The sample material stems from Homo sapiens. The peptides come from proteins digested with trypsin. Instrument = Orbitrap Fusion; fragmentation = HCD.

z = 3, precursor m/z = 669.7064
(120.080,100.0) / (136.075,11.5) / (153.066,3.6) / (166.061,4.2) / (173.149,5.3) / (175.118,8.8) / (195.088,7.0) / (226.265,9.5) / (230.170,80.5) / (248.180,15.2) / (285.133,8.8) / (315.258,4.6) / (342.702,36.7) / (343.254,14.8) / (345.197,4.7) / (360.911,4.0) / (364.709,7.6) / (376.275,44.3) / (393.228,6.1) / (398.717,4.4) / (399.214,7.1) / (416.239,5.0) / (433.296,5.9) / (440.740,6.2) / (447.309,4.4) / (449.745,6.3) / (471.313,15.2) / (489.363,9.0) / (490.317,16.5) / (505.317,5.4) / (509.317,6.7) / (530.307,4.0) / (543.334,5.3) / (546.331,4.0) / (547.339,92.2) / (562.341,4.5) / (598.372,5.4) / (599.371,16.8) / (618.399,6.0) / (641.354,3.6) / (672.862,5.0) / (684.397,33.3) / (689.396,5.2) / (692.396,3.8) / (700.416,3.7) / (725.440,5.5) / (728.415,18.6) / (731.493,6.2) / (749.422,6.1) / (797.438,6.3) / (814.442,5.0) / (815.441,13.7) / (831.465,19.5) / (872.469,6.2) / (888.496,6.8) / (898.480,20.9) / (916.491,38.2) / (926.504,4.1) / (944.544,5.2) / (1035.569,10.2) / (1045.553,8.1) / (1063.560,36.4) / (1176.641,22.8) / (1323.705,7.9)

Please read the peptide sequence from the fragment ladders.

The 3+ precursor at m/z 669.7064 corresponds to a neutral mass of 2006.097 Da.

y ions, from the C-terminus, starting at water plus a proton (19.018):
y1 376.275: +357.257 = K(+229.16)
y2 490.317: +114.042 = N
y3 547.339: +57.022 = G
y4 684.397: +137.058 = H
y5 831.465: +147.068 = F
y6 944.544: +113.079 = L/I
From the end of the y ladder to the whole peptide (MH+): 1062.56 = a stretch that the mass alone does not identify

In the b series, reading runs from the N-terminus and begins at a proton (1.007):
b1 343.254: +342.247 = L/I with the terminal +229.16
b2 471.313: +128.059 = Q
b3 599.371: +128.058 = Q
b4 728.415: +129.044 = E
b5 815.441: +87.026 = S
b6 916.491: +101.050 = T
b7 1063.560: +147.069 = F
b8 1176.641: +113.081 = L/I
b9 1323.705: +147.064 = F

Result: (+229.16)-LQQESTFLFHGNK(+229.16), 2006.099 Da (calculated). The masses do not tell L from I, so that choice is not read from the ladders.

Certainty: almost certain
Peak annotations:
| m/z | ion |
|---|---|
| 376.275 | y1 |
| 490.317 | y2 |
| 547.339 | y3 |
| 684.397 | y4 |
| 342.702 | y4^2+ |
| 831.465 | y5 |
| 416.239 | y5^2+ |
| 944.544 | y6 |
| 343.254 | b1 |
| 471.313 | b2 |
| 599.371 | b3 |
| 728.415 | b4 |
| 815.441 | b5 |
| 916.491 | b6 |
| 1063.560 | b7 |
| 1176.641 | b8 |
| 1323.705 | b9 |
| 530.307 | y3-NH3 |
| 814.442 | y5-NH3 |
| 797.438 | b5-H2O |
| 898.480 | b6-H2O |
| 1045.553 | b7-H2O |
| 315.258 | a1 |
| 700.416 | a4 |
| 888.496 | a6 |
| 1035.569 | a7 |
| 195.088 | int HG |
| 285.133 | int FH |
| 120.080 | Imm-F |
| 230.170 | intact tag |